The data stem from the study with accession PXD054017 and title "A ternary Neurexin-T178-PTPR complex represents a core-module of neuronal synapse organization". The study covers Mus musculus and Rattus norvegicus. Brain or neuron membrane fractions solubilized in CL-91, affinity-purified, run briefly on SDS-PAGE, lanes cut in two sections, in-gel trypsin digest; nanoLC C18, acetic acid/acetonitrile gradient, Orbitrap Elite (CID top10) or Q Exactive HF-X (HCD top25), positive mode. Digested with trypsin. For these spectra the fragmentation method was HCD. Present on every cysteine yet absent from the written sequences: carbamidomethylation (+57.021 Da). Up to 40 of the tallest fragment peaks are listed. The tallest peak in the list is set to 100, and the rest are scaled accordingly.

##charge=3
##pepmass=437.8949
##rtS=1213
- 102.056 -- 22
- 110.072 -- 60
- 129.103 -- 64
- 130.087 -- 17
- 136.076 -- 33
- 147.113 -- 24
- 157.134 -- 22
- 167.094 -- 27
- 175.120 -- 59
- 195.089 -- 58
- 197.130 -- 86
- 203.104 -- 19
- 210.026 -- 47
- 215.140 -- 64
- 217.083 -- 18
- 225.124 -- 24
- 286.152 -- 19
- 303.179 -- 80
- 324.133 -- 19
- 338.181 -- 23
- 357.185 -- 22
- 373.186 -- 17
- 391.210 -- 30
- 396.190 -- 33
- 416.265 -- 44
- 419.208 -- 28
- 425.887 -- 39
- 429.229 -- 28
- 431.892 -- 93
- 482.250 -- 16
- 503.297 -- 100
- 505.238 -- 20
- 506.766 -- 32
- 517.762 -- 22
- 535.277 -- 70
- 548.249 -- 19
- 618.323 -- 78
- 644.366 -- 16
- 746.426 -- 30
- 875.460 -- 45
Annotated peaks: {"175.120": "y(1)", "303.179": "y(2)", "416.265": "y(3)", "503.297": "y(4)", "618.323": "y(5)", "746.426": "y(6)", "875.460": "y(7)", "506.766": "y(8) 2+", "338.181": "y(8) 3+", "535.277": "y(9) 2+", "357.185": "y(9) 3+", "286.152": "y(2)-NH3", "429.229": "y(7)-H2O 2+", "225.124": "b(2)-H2O", "419.208": "b(4)-H2O", "548.249": "b(5)-H2O", "396.190": "b(7)-H2O 2+", "102.056": "a(1)", "215.140": "a(2)", "431.892": "precursor-H2O 3+", "167.094": "int. GH-CO", "195.089": "int. GH", "324.133": "int. GHE", "110.072": "immonium H"}
Possible peptides:
1. ELGHEKDSLQR (prob. 0.99)
Elemental formula: C54H90N18O20
Bond coverage: 9 of 10
Observed mass: 1310.663 Da
Order taken from the database: E1-L2